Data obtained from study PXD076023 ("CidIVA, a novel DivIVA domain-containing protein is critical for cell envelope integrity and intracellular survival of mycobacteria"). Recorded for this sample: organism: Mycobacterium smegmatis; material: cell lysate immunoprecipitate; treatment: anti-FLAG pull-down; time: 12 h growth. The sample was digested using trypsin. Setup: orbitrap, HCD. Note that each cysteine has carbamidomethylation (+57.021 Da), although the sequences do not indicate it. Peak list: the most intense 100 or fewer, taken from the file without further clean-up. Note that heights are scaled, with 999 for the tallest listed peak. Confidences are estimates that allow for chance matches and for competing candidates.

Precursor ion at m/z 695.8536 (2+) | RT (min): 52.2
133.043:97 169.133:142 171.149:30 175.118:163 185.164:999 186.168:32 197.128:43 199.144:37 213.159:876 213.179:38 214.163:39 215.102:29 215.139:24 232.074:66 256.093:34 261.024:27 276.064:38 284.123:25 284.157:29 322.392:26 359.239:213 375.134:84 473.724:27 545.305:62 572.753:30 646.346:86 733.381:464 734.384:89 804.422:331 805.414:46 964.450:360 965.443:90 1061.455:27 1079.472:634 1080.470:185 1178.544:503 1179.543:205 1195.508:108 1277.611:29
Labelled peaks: imm C(cam) 133.04; VV-CO internal 171.15; y1+ 175.12; a2+ 185.16; a2+ 13C 186.17; VV internal 199.14; b2+ 213.16; b2+ 13C 214.16; VD internal 215.10; CA internal 232.07; DC internal 276.06; y3+ 359.24; VDC internal 375.13; y9-H2O++ 473.72; y5+ 545.31; y6+ 646.35; y7+ 733.38; y7+ 13C 734.38; y8+ 804.42; y9+ 964.45; y10-H2O+ 1061.46; y10+ 1079.47; y10+ 13C 1080.47; y11+ 1178.54; y11+ 13C 1179.54; y12+ 1277.61
Best candidate: IVVDCASTADALR (99%)
Chemical formula: C57H99N17O21S | Calculated mass: 1389.6922 Da | Precursor error: +0.3 ppm | Intensity explained: 90% | Bonds covered: 10 of 12 | Precursor neutral mass: 1389.693 Da | Residues the ladder does not order: A9-D10, A11-L12